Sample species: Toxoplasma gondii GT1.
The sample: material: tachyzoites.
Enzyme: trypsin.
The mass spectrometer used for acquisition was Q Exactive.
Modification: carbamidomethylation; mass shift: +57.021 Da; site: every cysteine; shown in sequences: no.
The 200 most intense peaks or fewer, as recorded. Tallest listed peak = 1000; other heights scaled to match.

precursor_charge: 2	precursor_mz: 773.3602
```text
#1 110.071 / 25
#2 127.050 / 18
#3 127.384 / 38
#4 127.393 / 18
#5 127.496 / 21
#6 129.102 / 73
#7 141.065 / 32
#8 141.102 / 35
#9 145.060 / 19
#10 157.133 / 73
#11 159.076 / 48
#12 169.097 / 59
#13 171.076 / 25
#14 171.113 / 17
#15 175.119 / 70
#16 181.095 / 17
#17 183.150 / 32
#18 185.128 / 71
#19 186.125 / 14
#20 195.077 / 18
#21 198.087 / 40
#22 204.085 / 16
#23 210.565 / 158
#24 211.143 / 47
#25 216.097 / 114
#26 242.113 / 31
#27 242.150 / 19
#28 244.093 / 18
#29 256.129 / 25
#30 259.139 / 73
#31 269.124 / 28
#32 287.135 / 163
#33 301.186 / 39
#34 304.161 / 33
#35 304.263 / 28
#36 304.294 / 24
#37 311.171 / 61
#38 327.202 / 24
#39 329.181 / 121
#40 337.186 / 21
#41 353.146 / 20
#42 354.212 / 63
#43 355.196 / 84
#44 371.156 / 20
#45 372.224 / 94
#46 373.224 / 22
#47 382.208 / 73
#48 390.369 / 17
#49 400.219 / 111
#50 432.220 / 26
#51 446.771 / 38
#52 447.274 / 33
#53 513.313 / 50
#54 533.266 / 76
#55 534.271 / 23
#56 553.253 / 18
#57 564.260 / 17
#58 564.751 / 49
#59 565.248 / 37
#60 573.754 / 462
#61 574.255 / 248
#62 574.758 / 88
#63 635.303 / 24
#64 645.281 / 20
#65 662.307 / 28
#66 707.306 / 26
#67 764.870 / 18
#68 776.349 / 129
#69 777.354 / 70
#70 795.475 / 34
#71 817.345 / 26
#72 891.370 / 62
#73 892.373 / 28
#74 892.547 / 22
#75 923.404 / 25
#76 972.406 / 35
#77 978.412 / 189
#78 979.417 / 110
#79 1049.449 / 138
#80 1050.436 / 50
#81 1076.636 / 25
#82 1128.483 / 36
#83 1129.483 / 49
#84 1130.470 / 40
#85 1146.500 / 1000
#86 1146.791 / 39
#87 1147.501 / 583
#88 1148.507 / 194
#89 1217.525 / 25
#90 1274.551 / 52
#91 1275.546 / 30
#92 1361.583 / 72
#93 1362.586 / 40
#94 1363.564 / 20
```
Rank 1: LASGAPASDNETQER (99%)
Calculated monoisotopic mass: 1544.7067 Da; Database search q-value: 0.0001; Protein match: Rhoptry kinase family protein ROP33 (TGGT1_201130, S7UV83); Residues whose order the peaks leave open: L1-A2
Peak assignments: 127.050 [int. SG-H2O] | 141.065 [int. AS-H2O] | 141.102 [int. AP-CO] | 145.060 [int. SG] | 157.133 [a2] | 159.076 [int. AS] | 169.097 [int. AP] | 175.119 [y1] | 185.128 [b2] | 198.087 [int. ASG-H2O] | 216.097 [int. ASG] | 244.093 [int. NE] | 256.129 [int. PAS] | 287.135 [y2-NH3] | 301.186 [a4] | 304.161 [y2] | 311.171 [b4-H2O] | 329.181 [b4] | 371.156 [int. PASD] | 372.224 [a5] | 373.224 [a5 M+1] | 382.208 [b5-H2O] | 400.219 [b5] | 432.220 [y3] | 533.266 [y4] | 534.271 [y4 M+1] | 564.751 [y10-H2O^2] | 565.248 [y10-H2O^2 M+1] | 573.754 [y10^2] | 574.255 [y10^2 M+1] | 574.758 [y10^2 M+2] | 645.281 [y5-NH3] | 662.307 [y5] | 776.349 [y6] | 777.354 [y6 M+1] | 891.370 [y7] | 892.373 [y7 M+1] | 978.412 [y8] | 979.417 [y8 M+1] | 1049.449 [y9] | 1128.483 [y10-H2O] | 1129.483 [y10-NH3] | 1146.500 [y10] | 1147.501 [y10 M+1] | 1148.507 [y10 M+2] | 1217.525 [y11] | 1274.551 [y12] | 1275.546 [y12 M+1] | 1361.583 [y13] | 1362.586 [y13 M+1]